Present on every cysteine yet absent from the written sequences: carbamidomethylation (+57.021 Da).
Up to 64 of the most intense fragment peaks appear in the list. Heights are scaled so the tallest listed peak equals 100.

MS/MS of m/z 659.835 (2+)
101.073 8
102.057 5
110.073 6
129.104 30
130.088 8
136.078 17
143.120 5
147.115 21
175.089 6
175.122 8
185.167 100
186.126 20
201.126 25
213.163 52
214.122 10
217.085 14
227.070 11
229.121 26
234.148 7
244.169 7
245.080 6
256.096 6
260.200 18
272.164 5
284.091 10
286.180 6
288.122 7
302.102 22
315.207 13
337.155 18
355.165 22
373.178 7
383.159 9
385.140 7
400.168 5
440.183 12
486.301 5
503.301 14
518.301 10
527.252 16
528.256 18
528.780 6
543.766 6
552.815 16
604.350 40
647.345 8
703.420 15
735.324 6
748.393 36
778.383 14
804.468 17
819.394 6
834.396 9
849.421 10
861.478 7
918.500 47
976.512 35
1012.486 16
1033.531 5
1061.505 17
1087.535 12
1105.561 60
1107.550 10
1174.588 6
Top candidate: EDGVGITEGNLSK 99%
Mods: none
Formula: C54H91N15O23
Calculated monoisotopic mass: 1317.6412 Da
Matched intensity: 28%
Bond coverage: 9 of 12
Protein: BMP family protein (RAK27_06530, A0AAW9JUP6)
Taxon: Carnobacterium maltaromaticum
Observed mass: 1317.655 Da
Order not fixed by the main ion series: E1-D2, G9-L11
Assignments: 102.057 is a1 | 129.104 is y1-H2O | 130.088 is y1-NH3 | 147.115 is y1 | 214.122 is int. GVG | 217.085 is a2 | 227.070 is b2-H2O | 234.148 is y2 | 245.080 is b2 | 272.164 is int. GIT | 284.091 is b3-H2O | 288.122 is int. TEG | 302.102 is b3 | 383.159 is b4-H2O | 440.183 is b5-H2O | 518.301 is y5 | 647.345 is y6 | 748.393 is y7 | 861.478 is y8 | 918.500 is y9

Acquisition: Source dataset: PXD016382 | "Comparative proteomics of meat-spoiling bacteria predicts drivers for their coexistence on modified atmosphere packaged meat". Sample details: material: bacterial cells; medium: meat simulation medium; time: exponential growth phase. Cleaved with trypsin. Fragment spectra were generated by HCD and measured on Q Exactive HF-X.